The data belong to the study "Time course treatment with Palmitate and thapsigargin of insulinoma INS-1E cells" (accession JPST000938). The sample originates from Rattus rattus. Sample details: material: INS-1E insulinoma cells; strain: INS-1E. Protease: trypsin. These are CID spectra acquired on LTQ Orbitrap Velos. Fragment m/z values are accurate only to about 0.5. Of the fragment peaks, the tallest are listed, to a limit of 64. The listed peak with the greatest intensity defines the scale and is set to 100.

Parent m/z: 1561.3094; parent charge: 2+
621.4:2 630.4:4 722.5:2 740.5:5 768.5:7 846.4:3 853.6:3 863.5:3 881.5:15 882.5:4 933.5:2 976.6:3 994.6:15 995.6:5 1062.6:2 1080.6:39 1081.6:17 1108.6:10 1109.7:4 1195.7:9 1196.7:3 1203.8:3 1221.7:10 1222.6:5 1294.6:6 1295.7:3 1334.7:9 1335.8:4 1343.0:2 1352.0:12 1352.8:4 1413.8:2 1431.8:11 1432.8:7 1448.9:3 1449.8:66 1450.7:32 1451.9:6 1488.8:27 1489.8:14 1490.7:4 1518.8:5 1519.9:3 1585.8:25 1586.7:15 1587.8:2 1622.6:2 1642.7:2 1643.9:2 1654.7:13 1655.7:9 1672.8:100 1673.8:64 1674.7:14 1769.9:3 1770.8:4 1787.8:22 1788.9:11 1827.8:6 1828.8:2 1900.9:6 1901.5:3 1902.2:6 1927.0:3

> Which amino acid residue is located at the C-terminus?
R, that is, arginine.

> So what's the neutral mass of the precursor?
The neutral mass is 3120.604 Da, from (m/z − 1.00728) × 2.

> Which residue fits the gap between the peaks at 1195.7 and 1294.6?
The distance between the peaks is 98.9, which fits the residue mass of valine (V), 99.1.

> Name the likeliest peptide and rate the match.
(+304.21)-DGSGFLINLIDSPGHVDFSSEVTAALR - confident

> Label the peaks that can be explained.
621.4 [b4]; 630.4 [y6]; 740.5 [a5]; 768.5 [b5]; 846.4 [y8]; 853.6 [a6]; 863.5 [b6-H2O]; 881.5 [b6]; 882.5 [b6 isotope]; 933.5 [y9]; 976.6 [b7-H2O]; 994.6 [b7]; 995.6 [b7 isotope]; 1062.6 [y10-H2O]; 1080.6 [y10]; 1081.6 [y10 isotope]; 1108.6 [b8]; 1109.7 [b8 isotope]; 1195.7 [y11]; 1196.7 [y11 isotope]; 1203.8 [b9-H2O]; 1221.7 [b9]; 1222.6 [b9 isotope]; 1294.6 [y12]; 1295.7 [y12 isotope]; 1334.7 [b10]; 1335.8 [b10 isotope]; 1352.0 [y26++]; 1413.8 [y13-H2O]; 1431.8 [y13]; 1449.8 [b11]; 1450.7 [b11 isotope]; 1488.8 [y14]; 1489.8 [y14 isotope]; 1518.8 [b12-H2O]; 1585.8 [y15]; 1586.7 [y15 isotope]; 1672.8 [y16]; 1673.8 [y16 isotope]; 1769.9 [y17-H2O]; 1770.8 [y17-NH3]; 1787.8 [y17]; 1788.9 [y17 isotope]; 1900.9 [y18]; 1927.0 [b16]